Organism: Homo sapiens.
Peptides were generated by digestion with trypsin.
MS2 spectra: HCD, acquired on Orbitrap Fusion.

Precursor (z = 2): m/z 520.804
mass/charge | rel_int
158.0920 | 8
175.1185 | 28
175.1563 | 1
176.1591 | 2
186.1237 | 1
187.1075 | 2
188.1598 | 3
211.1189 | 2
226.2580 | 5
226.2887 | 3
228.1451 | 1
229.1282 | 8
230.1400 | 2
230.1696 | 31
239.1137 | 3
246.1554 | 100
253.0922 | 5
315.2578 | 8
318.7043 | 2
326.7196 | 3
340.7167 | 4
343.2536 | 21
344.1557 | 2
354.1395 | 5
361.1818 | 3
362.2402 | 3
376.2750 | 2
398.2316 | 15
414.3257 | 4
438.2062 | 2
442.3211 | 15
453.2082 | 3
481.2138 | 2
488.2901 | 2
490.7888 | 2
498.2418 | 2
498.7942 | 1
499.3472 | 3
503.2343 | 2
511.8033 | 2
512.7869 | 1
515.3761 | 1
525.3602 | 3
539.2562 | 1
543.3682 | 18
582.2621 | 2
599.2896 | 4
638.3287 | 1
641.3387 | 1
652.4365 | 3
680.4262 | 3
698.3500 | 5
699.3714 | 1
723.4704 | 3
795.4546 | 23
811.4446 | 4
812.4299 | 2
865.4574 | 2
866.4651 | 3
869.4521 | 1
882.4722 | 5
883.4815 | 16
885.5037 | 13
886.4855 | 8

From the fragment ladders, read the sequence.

The precursor is at m/z 520.804, its charge is 2+, and its neutral mass is 1039.593 Da.

The y-ion series, read from the C-terminus, with a start of 19.018 (water plus a proton):
y1 175.1185: +156.1007 = R
y2 246.1554: +71.0369 = A
y3 361.1818: +115.0264 = D
y4 498.2418: +137.0600 = H
y5 599.2896: +101.0478 = T
y6 698.3500: +99.0604 = V
Final y -> MH+: 342.25 = L/I with the terminal +229.16

The b series is read from the N-terminus and starts from a proton (1.007):
b1 343.2536: +342.2463 = L/I with the terminal +229.16
b2 442.3211: +99.0675 = V
b3 543.3682: +101.0471 = T
b4 680.4262: +137.0580 = H
b5 795.4546: +115.0284 = D
What remains between the final b ion and the whole peptide (MH+, less water)? 227.14 = a gap that could be A + R, or L/I + N, or Q + V

matched_peptide = (tmt)-LVTHDAR; calculated_mass = 1039.598 Da. These steps cannot tell L from I.

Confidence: near certain
Labelled peaks: 246.1554: y2; 230.1696: intact tag; 175.1185: y1; 795.4546: b5; 343.2536: b1; 543.3682: b3; 398.2316: b5++; 442.3211: b2; 158.0920: y1-NH3; 229.1282: y2-NH3; 315.2578: a1; 253.0922: HD internal; 698.3500: y6; 354.1395: THD internal; 599.2896: y5; 414.3257: a2; 340.7167: b4++; 361.1818: y3; 453.2082: VTHD internal; 525.3602: b3-H2O; 652.4365: a4; 680.4262: b4; 239.1137: TH internal; 481.2138: y4-NH3; 211.1189: TH-CO internal; 511.8033: parent-H2O++; 344.1557: y3-NH3; 498.2418: y4; 582.2621: y5-NH3; 228.1451: y2-H2O; 515.3761: a3